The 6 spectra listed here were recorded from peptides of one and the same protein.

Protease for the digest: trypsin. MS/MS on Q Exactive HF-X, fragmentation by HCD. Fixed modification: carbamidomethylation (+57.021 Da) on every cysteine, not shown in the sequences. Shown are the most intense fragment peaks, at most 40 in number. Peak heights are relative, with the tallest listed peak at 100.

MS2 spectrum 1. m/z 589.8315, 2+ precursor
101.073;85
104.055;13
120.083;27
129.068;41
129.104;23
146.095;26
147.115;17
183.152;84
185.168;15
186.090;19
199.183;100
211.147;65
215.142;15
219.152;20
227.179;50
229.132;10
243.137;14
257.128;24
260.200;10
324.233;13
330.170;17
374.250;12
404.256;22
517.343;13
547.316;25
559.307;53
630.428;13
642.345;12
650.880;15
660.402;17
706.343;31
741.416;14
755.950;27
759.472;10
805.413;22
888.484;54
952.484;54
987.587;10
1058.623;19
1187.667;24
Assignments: 104.055: imm. M, 120.083: imm. F, 199.183: a2, 227.179: b2, 374.250: b3, 559.307: y4, 642.345: y5-CH4SO, 706.343: y5, 741.416: y6-CH4SO, 805.413: y6, 888.484: y7-CH4SO, 952.484: y7
Rank 1: IIFVM[Oxidation]PTWR
Match confidence: confident, 99%

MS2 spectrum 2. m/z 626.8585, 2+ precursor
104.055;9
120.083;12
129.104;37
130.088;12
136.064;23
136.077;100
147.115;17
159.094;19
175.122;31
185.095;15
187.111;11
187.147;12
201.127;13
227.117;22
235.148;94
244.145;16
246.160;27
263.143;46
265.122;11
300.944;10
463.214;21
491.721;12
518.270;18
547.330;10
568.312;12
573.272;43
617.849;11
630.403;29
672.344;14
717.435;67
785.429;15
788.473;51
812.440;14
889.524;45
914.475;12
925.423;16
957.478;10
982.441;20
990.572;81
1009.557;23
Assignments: 136.077: imm. Y, 175.122: y1, 235.148: a2, 263.143: b2, 265.122: internal YT, 518.270: b5-H2O, 568.312: y11-H2O(2+), 617.849: precursor-H2O(2+), 630.403: y6, 717.435: y7, 788.473: y8, 889.524: y9, 990.572: y10
Rank 1: VYTTASGTLALR
Match confidence: confident, 99%

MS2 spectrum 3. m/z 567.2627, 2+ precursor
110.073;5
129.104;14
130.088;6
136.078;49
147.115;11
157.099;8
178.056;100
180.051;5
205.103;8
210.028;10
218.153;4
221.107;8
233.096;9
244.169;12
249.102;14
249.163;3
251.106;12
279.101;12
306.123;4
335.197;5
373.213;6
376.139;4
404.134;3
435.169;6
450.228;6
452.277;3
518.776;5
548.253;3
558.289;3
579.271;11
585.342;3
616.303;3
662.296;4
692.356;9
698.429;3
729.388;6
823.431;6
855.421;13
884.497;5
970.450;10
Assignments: 129.104: y1-H2O, 130.088: y1-NH3, 136.078: imm. Y, 147.115: y1, 251.106: a2, 279.101: b2, 335.197: y3, 450.228: y4, 579.271: y5, 692.356: y6, 855.421: y7, 970.450: y8
Rank 1: YDYLEDTSK
Match confidence: confident, 99%

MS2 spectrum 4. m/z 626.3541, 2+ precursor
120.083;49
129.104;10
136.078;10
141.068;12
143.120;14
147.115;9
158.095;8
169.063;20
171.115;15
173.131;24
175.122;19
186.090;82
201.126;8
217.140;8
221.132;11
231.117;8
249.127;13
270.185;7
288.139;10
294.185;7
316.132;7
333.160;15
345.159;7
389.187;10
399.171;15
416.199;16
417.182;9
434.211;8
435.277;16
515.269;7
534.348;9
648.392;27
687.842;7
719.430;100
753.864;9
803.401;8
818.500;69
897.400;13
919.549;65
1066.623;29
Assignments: 120.083: imm. F, 143.120: internal VA-CO, 158.095: a2, 169.063: b2-NH3, 171.115: internal VA, 173.131: internal TV-CO, 175.122: y1, 186.090: b2, 201.126: internal TV, 221.132: internal FT-CO, 231.117: internal FT-H2O, 249.127: internal FT, 316.132: b3-NH3, 333.160: b3, 416.199: b4-H2O, 417.182: b4-NH3, 434.211: b4, 435.277: y3, 515.269: b5-H2O, 534.348: y4, 648.392: y5, 719.430: y6, 818.500: y7, 919.549: y8, 1066.623: y9
Rank 1: ANFTVANVFLR
Match confidence: confident, 99%

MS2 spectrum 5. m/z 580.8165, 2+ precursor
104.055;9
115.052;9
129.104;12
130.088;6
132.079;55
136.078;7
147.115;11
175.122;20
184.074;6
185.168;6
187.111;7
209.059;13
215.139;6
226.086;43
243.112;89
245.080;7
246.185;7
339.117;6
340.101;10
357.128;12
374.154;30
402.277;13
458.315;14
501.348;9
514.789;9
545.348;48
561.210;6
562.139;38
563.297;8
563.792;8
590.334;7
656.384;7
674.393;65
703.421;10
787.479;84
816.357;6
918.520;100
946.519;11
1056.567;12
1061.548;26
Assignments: 104.055: imm. M, 175.122: y1, 226.086: b2-NH3, 243.112: b2, 357.128: b3-NH3, 374.154: b3, 458.315: y4, 514.789: y9-H2O(2+), 545.348: y5, 656.384: y6-H2O, 674.393: y6, 787.479: y7, 918.520: y8
Rank 1: NQMLESGLIR
Match confidence: confident, 99%

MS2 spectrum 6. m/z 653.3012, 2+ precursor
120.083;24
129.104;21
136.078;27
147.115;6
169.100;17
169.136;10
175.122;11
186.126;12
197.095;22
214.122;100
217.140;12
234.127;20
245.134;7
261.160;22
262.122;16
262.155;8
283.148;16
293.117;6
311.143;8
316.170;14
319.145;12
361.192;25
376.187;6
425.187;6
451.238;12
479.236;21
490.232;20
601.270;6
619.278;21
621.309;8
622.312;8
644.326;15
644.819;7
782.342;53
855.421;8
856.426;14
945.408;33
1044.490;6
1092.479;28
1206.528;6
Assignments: 120.083: imm. F, 129.104: y1-H2O, 136.078: imm. Y, 147.115: y1, 186.126: a2, 197.095: b2-NH3, 214.122: b2, 234.127: internal NF-CO, 261.160: y2, 262.122: internal NF, 283.148: internal FY-CO, 293.117: internal YE, 311.143: internal FY, 361.192: b3, 376.187: y3, 425.187: internal NFY, 490.232: y4, 601.270: y5-H2O, 619.278: y5, 782.342: y6, 945.408: y7, 1092.479: y8, 1206.528: y9
Rank 1: VNFYYENDNK
Match confidence: confident, 99%

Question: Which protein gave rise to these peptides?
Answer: Uncharacterized protein (CNY62_02905, A0A291BW23, Brochothrix thermosphacta).

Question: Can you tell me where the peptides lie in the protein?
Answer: VNFYYENDNK (60-69), VYTTASGTLALR (222-233), ANFTVANVFLR (385-395), NQMLESGLIR (924-933), YDYLEDTSK (934-942), IIFVMPTWR (948-956).

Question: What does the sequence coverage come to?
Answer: 61 of 1141 residues; coverage 5%.